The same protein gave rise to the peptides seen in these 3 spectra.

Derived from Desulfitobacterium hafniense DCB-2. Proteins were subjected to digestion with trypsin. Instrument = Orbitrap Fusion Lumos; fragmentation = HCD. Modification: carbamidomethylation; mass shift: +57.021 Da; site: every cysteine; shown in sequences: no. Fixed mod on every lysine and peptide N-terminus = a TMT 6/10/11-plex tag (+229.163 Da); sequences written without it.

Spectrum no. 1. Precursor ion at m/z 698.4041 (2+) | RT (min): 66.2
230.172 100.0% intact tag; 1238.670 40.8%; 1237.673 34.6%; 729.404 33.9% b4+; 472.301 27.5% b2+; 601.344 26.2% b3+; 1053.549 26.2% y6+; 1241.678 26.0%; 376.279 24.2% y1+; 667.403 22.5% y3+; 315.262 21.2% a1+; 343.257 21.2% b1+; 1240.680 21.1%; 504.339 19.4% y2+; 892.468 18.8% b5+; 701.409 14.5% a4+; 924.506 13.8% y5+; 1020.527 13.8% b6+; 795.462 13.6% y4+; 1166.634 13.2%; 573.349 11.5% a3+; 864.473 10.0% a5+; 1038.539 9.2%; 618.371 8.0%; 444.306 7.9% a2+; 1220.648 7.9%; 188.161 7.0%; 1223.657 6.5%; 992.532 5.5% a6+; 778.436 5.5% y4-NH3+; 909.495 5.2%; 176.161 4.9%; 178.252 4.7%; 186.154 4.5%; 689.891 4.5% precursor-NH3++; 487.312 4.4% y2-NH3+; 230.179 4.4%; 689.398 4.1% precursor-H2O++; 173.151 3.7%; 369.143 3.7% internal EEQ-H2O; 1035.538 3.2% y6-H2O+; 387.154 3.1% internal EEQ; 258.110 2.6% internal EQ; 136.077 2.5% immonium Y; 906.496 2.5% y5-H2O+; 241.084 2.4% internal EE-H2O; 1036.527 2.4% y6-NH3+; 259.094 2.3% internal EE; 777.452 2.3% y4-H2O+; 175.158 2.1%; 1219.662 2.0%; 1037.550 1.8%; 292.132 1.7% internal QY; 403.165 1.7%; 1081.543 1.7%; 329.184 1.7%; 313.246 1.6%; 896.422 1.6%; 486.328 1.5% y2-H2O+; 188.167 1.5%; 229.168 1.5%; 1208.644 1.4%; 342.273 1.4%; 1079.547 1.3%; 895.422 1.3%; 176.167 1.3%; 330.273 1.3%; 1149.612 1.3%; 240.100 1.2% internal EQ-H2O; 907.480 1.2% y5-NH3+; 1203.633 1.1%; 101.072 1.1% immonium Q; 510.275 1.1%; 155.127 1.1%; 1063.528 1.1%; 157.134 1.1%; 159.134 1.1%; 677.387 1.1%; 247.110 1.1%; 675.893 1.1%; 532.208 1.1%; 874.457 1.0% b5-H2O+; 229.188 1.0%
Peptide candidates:
1. IEEQYQK 0.99

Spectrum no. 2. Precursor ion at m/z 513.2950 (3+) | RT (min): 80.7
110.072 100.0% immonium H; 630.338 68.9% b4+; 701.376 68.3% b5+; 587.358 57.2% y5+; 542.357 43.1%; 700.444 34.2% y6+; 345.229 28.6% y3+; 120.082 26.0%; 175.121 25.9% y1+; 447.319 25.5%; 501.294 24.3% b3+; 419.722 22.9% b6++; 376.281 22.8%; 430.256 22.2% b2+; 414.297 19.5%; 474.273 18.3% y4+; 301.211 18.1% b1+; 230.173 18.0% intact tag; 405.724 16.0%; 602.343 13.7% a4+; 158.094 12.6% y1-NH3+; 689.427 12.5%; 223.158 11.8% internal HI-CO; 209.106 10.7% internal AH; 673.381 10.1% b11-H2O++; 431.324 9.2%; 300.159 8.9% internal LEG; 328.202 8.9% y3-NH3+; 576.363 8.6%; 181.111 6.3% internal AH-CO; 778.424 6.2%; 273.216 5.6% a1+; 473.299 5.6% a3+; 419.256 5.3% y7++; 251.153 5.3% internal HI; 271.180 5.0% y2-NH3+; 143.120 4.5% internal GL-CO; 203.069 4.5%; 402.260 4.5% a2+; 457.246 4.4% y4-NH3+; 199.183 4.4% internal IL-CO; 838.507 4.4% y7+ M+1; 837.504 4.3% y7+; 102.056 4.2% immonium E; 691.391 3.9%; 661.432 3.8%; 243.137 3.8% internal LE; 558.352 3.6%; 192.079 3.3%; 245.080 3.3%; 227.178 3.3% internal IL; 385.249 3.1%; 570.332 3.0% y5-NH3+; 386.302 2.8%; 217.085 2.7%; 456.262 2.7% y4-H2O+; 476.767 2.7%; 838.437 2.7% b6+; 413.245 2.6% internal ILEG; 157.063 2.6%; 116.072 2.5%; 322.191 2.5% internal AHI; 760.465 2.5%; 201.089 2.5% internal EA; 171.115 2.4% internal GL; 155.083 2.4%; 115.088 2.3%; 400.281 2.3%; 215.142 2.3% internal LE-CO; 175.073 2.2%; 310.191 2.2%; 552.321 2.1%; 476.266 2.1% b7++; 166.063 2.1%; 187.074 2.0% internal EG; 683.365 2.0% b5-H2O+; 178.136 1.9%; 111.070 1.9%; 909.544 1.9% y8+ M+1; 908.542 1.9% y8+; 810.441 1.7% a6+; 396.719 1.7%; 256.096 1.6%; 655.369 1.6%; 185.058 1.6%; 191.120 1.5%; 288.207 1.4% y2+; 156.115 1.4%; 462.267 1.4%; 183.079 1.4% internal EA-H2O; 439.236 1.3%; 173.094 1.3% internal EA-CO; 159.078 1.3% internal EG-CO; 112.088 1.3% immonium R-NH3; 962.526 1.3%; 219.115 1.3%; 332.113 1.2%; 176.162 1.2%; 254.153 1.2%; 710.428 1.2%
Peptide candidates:
1. AEAEAHILEGLR 0.99

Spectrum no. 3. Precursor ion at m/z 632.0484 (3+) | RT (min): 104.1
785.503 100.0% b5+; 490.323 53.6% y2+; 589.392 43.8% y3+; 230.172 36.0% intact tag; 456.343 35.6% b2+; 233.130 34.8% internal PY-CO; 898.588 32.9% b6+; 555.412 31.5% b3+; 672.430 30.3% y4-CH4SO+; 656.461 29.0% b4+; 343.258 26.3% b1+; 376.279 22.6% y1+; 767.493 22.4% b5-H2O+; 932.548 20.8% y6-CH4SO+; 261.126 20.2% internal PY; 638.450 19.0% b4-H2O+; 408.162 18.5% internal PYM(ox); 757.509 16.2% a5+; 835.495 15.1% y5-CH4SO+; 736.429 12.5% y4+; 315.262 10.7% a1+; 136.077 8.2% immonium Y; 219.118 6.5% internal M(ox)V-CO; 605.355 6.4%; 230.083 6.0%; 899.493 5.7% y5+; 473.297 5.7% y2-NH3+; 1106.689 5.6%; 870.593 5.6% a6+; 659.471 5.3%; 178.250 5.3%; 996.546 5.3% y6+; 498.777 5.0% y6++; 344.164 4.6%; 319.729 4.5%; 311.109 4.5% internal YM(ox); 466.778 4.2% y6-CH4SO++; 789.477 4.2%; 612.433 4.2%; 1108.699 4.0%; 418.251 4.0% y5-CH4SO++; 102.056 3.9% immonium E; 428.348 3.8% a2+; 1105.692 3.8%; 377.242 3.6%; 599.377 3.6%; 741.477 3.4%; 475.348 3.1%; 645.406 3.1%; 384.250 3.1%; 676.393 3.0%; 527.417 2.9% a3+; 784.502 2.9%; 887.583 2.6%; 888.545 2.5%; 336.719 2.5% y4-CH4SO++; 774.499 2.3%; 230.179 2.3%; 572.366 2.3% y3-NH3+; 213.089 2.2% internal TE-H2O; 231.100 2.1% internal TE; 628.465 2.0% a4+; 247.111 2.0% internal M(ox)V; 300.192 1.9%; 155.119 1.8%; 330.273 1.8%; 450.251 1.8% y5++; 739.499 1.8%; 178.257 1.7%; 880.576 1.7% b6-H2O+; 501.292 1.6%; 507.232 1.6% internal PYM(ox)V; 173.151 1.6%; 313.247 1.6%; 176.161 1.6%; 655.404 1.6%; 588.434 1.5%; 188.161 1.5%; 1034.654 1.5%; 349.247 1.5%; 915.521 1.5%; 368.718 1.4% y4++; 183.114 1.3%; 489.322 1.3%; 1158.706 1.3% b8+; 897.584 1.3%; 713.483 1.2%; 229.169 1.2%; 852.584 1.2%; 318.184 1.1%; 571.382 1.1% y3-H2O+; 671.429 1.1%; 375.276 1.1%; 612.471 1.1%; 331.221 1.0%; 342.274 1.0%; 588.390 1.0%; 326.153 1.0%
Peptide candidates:
1. IIVTEIPYM(ox)VNK 0.99

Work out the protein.
DNA gyrase subunit A (gyrA, B8FXX1).

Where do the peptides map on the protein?
IIVTEIPYMVNK (261-272), AEAEAHILEGLR (375-386), IEEQYQK (442-448).

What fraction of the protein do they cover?
Residue count: 31 covered of 828 total (4%).